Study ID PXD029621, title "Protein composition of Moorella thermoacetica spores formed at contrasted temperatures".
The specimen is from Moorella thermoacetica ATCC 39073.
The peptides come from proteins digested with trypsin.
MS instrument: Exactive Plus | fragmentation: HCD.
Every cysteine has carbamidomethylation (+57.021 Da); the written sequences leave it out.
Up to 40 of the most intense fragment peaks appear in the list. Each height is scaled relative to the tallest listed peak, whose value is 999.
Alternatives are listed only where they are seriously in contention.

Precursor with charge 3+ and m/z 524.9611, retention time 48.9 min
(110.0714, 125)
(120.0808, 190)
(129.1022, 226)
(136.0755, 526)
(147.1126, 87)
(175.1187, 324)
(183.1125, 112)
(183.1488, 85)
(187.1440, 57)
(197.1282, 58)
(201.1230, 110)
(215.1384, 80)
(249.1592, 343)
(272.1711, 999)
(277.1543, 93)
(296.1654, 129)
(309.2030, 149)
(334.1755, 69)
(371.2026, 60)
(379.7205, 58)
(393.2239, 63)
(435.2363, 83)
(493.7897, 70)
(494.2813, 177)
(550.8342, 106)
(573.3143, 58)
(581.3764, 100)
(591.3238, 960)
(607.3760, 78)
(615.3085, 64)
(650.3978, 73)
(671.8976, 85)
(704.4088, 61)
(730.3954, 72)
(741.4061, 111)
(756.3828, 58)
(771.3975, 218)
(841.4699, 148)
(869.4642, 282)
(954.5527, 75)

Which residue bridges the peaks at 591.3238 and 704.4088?
The separation is 113.0850, consistent with leucine or isoleucine (L/I) at residue mass 113.0841.

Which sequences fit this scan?
* ITRPLCQLPTAFR, confident, 99%

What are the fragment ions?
[(591.3238, "y5"), (175.1187, "y1"), (869.4642, "b7"), (120.0808, "immonium F"), (841.4699, "a7"), (296.1654, "y5 2+"), (741.4061, "b6"), (581.3764, "b5"), (435.2363, "b7 2+"), (215.1384, "b2"), (730.3954, "y12 2+"), (393.2239, "y3"), (704.4088, "y6"), (371.2026, "b6 2+"), (573.3143, "y5-H2O"), (197.1282, "b2-H2O"), (187.1440, "a2")]

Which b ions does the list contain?
b2, b5, b6 and b7.

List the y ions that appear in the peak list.
y1, y3, y5, y6 and y12.

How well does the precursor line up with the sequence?
Expected m/z 524.9608; deviation +0.5 ppm.